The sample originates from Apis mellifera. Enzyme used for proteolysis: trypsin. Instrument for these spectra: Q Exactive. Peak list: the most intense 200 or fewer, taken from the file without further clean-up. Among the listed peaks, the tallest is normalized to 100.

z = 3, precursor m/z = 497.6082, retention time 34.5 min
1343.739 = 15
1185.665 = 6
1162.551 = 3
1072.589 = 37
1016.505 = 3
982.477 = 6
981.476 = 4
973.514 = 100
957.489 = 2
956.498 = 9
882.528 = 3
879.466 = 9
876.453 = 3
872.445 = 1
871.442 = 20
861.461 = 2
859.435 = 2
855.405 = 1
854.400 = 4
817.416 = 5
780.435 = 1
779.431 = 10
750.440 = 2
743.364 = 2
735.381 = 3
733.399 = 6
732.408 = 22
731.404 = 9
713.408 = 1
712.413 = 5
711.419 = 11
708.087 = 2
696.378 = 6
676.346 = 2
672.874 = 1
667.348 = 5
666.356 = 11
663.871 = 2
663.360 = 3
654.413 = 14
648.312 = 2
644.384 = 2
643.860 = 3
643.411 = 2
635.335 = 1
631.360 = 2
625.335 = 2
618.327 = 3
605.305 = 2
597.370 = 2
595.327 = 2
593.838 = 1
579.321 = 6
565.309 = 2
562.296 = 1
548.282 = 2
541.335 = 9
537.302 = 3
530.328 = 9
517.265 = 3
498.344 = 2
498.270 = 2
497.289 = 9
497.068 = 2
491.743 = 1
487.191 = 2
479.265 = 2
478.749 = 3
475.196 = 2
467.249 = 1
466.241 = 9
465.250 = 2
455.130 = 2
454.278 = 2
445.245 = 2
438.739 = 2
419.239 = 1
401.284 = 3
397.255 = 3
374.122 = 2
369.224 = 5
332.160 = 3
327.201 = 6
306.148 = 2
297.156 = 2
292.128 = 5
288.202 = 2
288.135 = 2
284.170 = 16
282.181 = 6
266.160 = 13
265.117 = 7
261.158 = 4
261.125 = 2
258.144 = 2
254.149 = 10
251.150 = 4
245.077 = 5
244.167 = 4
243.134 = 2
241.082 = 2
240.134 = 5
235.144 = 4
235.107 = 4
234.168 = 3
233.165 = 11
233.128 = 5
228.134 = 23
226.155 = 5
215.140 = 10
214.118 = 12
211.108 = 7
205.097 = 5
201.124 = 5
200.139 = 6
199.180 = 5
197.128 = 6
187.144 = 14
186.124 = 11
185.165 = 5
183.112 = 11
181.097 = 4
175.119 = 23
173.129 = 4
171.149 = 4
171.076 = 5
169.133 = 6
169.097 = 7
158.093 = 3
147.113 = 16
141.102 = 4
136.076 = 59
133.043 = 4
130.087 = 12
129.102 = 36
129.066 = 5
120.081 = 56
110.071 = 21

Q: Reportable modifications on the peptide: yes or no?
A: Modifications to report: none.

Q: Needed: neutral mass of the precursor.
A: It is 1489.803 Da, since (m/z − 1.00728) × 3 gives that value.

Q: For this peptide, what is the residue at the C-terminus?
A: R = arginine.

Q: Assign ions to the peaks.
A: [(175.119, "y(1)"), (369.224, "y(3)"), (876.453, "y(7)"), (438.739, "y(7)^2"), (973.514, "y(8)"), (1072.589, "y(9)"), (1185.665, "y(10)"), (643.860, "y(11)^2"), (1343.739, "y(12)"), (205.097, "b(2)"), (306.148, "b(3)"), (879.466, "b(8)"), (158.093, "y(1)-17"), (595.327, "y(5)-17"), (696.378, "y(6)-17"), (859.435, "y(7)-17"), (956.498, "y(8)-17"), (478.749, "y(8)-17^2"), (663.360, "y(12)-18^2"), (663.871, "y(12)-17^2"), (288.135, "b(3)-18"), (861.461, "b(8)-18"), (605.305, "internal-PYTSR"), (120.081, "F immonium"), (136.076, "Y immonium")]

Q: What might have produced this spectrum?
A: FGTIVPYTSRPPR
Match confidence: almost certain

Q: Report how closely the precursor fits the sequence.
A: Theory gives m/z 497.6087; the error is then -0.9 ppm.

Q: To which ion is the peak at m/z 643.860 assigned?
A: m/z 643.860 is due to y(11)^2, that is, the last 11 residues (TIVPYTSRPPR), charge 2+.

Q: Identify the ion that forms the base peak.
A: Identity of m/z 973.514: y(8) - the last 8 residues (PYTSRPPR), charge 1+.

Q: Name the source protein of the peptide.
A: MAGUK p55 subfamily member 6 isoform X1 (LOC408359, A0A7M7GTR7), residues 406 to 418.